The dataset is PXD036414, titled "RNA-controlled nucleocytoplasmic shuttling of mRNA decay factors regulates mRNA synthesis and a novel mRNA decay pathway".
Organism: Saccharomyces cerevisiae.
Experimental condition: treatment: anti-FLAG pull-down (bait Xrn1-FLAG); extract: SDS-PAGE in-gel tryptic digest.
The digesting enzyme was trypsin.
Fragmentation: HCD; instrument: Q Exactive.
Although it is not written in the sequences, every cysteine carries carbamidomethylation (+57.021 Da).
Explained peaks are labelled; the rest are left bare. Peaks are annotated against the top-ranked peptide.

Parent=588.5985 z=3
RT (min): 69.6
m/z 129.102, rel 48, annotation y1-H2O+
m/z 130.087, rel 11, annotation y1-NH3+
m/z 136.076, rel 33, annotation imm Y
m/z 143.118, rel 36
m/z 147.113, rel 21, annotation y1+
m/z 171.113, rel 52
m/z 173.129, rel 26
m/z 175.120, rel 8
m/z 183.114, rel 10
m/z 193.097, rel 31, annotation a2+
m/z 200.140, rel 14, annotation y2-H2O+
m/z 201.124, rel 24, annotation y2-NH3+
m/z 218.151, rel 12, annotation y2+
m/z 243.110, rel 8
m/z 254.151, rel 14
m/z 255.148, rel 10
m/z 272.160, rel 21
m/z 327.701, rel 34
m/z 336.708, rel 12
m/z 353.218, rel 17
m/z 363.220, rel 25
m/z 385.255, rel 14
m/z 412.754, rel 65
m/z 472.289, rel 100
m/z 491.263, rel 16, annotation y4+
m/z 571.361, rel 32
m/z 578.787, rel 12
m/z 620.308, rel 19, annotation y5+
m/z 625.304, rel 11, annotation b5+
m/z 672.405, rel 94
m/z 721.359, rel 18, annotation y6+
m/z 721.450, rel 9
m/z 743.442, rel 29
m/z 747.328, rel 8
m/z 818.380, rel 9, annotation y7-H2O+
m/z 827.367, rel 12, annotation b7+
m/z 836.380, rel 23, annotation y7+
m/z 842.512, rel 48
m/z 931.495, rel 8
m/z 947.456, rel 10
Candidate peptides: {"GYKFESDTDTECIAK": "firm"}
Formula: C75H114N18O29S; Calculated monoisotopic mass: 1762.7720 Da; Mass error: +1.0 ppm; Matched intensity: 30%; Backbone bonds with an ion: 8 of 14; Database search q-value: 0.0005; Species: Saccharomyces cerevisiae; Precursor neutral mass: 1762.774 Da; Order not shown by the fragments: G1-E5, S6-D7, C12-I13